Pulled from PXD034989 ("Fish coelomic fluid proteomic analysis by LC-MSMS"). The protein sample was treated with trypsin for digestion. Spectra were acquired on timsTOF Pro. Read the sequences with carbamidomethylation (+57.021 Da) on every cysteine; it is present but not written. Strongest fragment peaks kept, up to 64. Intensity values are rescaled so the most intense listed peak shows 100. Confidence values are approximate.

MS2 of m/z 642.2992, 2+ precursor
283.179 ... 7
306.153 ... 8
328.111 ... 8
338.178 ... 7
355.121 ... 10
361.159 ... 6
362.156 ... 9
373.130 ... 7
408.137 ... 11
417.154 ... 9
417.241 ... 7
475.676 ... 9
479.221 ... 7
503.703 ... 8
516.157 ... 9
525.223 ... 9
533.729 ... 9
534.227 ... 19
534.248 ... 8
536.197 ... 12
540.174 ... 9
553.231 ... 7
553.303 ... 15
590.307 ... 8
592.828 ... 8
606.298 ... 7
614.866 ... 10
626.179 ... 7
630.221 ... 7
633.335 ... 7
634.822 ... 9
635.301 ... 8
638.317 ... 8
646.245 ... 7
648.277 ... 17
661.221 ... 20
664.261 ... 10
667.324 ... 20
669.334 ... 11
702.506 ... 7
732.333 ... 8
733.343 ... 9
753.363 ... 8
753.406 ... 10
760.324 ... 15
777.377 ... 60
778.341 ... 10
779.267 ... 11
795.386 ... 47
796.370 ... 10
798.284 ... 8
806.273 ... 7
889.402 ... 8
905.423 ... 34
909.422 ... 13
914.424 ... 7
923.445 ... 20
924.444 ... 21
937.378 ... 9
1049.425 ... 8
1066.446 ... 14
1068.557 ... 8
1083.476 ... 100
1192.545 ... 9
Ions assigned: 408.137 [int. DEY], 417.154 [int. CQQ], 533.729 [y(8)-NH3 2+], 536.197 [int. QDEY], 667.324 [y(5)], 777.377 [y(6)-H2O], 795.386 [y(6)], 923.445 [y(7)], 924.444 [y(7) 13C], 1066.446 [y(8)-NH3], 1083.476 [y(8)]
Proposed sequence: TVCQQDEYLK [0.90]
Modified residues: only the fixed ones | Error: -2.0 ppm | Matched intensity: 39% | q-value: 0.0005 | Neutral mass: 1282.584 Da